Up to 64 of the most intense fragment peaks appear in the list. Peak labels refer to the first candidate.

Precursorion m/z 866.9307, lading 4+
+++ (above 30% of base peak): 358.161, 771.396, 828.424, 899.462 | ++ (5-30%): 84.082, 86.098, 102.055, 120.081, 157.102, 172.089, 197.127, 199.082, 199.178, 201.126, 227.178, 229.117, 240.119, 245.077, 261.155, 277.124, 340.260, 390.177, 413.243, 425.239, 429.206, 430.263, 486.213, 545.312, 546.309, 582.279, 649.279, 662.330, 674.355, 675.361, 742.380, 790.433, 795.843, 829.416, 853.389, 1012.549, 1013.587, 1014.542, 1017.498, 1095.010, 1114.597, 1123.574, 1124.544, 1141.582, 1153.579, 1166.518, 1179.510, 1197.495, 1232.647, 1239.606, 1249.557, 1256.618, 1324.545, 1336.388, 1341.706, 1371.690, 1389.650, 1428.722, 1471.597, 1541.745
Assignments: 828.424 y15^2, 86.098 L/I immonium, 199.178 a2, 227.178 b2, 120.081 F immonium, 340.260 b3, 390.177 int. NFQ, 1428.722 y13, 662.330 y6, 1371.690 y12, 102.055 E immonium, 790.433 y7, 1114.597 y10, 1239.606 y22^2, 1256.618 y11-18
Top hit: IIIFEQENFQGHSHELNGPC[Carbamidomethyl]PNLKETGVEK, very likely
PTMs: carbamidomethylation on C20
Mass error: +3.1 ppm
Bonds covered: 9 of 29
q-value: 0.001
Source protein: Beta-crystallin B2 (CRYBB2, P02522)
Protein's organism: Bos taurus
Measured neutral mass: 3463.694 Da
Stretches of unproven order: F4-N8, F9-E15, L16-N17, P19-C20, P21-L23, E25-K30

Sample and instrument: Source organism: Bos taurus. Lens regions micro-dissected, homogenised, SDS-PAGE; 53 kDa band excised, in-gel trypsin digestion; nano C18 LC-MS/MS on TripleTOF, data-dependent acquisition, ProteinPilot search against bovine UniProt. Proteins were subjected to digestion with trypsin. Instrument = TripleTOF 5600.